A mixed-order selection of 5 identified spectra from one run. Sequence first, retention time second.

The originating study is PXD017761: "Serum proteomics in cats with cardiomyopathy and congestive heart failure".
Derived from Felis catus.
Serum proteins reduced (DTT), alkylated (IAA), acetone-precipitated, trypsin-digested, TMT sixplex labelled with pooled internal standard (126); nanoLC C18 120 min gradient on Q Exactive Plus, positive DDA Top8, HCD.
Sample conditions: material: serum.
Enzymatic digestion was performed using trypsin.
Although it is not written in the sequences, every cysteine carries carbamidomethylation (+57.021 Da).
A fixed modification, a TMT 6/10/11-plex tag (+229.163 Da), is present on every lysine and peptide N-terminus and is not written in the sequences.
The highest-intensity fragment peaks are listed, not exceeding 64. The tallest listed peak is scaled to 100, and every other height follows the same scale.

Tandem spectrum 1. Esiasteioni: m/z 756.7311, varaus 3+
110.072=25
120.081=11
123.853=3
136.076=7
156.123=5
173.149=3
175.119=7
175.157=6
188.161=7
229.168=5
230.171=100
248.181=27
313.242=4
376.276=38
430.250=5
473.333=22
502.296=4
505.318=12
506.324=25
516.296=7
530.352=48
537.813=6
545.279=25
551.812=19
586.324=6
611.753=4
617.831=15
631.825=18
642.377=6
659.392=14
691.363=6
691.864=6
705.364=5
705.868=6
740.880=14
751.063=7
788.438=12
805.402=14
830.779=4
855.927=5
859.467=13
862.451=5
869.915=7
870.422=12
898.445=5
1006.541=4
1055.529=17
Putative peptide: AEDKEACFAEEGPK (very strong)
Ions assigned:
F immonium 120.081
whole tag 230.171
y1 376.276
b2 430.250
y2 473.333
b5++ 516.296
y3 530.352
b3 545.279
b6++ 551.812
b7++ 631.825
y4 659.392
b8++ 705.364
b8++ isotope 705.868
b9++ 740.880
p-NH3+++ 751.063
y5 788.438
b10++ 805.402
y6 859.467
y11++ 862.451
b11++ 869.915
b11++ isotope 870.422
b12++ 898.445
y7 1006.541
tR = 60.2 min

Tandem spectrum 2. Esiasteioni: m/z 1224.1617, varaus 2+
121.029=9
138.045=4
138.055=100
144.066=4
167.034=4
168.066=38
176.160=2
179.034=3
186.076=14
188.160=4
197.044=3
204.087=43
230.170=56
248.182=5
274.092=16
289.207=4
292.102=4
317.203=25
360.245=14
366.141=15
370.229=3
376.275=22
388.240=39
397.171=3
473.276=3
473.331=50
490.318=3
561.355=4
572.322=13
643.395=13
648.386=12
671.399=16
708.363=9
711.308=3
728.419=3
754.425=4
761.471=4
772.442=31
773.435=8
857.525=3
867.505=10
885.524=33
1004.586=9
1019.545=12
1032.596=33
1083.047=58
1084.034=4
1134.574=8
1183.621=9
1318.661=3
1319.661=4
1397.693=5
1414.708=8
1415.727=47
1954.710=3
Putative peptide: SAPSVTLFPPSN(+0.98)EELSANK (very strong)
Ions assigned:
whole tag 230.170
a1 289.207
b1 317.203
a2 360.245
b2-H2O 370.229
y1 376.275
b2 388.240
PPSN(+0.98) internal 397.171
y2 490.318
y3 561.355
b4 572.322
a5 643.395
y4 648.386
b5 671.399
y11++ 708.363
b6-H2O 754.425
y5 761.471
b6 772.442
a7 857.525
b7-H2O 867.505
b7 885.524
y7 1019.545
b8 1032.596
y8 1134.574
y10 1318.661
y10 isotope 1319.661
y11-H2O 1397.693
y11 1415.727
tR = 83.7 min

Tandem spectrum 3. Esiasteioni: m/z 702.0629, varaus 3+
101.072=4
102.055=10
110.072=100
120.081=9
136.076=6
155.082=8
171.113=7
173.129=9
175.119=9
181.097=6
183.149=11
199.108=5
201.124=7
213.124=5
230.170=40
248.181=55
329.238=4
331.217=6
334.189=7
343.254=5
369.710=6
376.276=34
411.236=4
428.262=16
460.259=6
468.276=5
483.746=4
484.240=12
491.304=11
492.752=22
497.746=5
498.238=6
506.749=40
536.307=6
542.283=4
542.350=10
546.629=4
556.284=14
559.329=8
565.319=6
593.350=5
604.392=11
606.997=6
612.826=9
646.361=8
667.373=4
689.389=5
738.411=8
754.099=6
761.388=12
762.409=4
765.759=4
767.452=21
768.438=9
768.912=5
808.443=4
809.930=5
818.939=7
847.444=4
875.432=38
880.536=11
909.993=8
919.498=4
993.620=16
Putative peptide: TEVSN(+0.98)NHVLIYLDK (strong)
Ions assigned:
E immonium 102.055
H immonium 110.072
Y immonium 136.076
whole tag 230.170
b1 331.217
y1 376.276
b2 460.259
y2 491.304
b7-H2O++ 497.746
b7-NH3++ 498.238
b7++ 506.749
b8++ 556.284
b3 559.329
y3 604.392
b9++ 612.826
b4 646.361
b5 761.388
y4 767.452
b6 875.432
y5 880.536
y6 993.620
tR = 78.8 min

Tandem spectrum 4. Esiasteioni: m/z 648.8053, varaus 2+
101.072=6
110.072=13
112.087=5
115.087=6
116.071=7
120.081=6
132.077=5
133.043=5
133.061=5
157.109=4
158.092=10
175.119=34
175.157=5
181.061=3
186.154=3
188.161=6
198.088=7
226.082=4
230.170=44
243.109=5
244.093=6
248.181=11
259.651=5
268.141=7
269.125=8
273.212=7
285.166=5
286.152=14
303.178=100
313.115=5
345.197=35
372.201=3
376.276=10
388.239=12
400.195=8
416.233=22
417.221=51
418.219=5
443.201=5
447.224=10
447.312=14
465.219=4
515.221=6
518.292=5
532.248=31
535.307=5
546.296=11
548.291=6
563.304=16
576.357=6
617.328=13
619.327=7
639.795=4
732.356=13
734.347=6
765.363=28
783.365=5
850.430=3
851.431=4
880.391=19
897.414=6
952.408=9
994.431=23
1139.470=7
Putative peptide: DAFSDN(+0.98)NQR (very strong)
Ions assigned:
Q immonium 101.072
R-NH3 immonium 112.087
F immonium 120.081
y1-H2O 157.109
y1-NH3 158.092
y1 175.119
whole tag 230.170
NQ internal 243.109
y2-H2O 285.166
y2-NH3 286.152
y2 303.178
b1 345.197
a2 388.239
y3-NH3 400.195
b2 416.233
y3 417.221
y4-NH3 515.221
y4 532.248
a3 535.307
b3 563.304
p-H2O++ 639.795
b5 765.363
b6 880.391
y8 952.408
b7 994.431
tR = 49.4 min

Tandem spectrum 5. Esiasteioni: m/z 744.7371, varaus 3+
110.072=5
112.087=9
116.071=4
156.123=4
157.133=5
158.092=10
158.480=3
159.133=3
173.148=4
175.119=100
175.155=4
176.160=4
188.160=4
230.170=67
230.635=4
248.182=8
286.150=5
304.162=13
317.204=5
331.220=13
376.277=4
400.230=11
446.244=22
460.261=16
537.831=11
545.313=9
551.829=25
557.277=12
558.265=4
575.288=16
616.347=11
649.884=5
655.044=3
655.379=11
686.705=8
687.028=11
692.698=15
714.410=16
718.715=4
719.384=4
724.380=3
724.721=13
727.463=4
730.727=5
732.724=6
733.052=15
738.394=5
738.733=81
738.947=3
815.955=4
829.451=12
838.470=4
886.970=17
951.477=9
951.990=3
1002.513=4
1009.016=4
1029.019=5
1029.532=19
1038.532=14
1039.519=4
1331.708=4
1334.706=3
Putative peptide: SEVAEKPVETEN(+0.98)ERR (very strong)
Ions assigned:
R-NH3 immonium 112.087
y1-NH3 158.092
y1 175.119
whole tag 230.170
y3++ 230.635
ER internal 286.150
b1 317.204
y2 331.220
b2 446.244
y3 460.261
b3 545.313
b6++ 551.829
y4-H2O 557.277
y4-NH3 558.265
y4 575.288
b4 616.347
b8++ 649.884
b9++ 714.410
p-H2O+++ 738.733
b11++ 829.451
b12++ 886.970
b13++ 951.477
b14++ 1029.532
tR = 47.5 min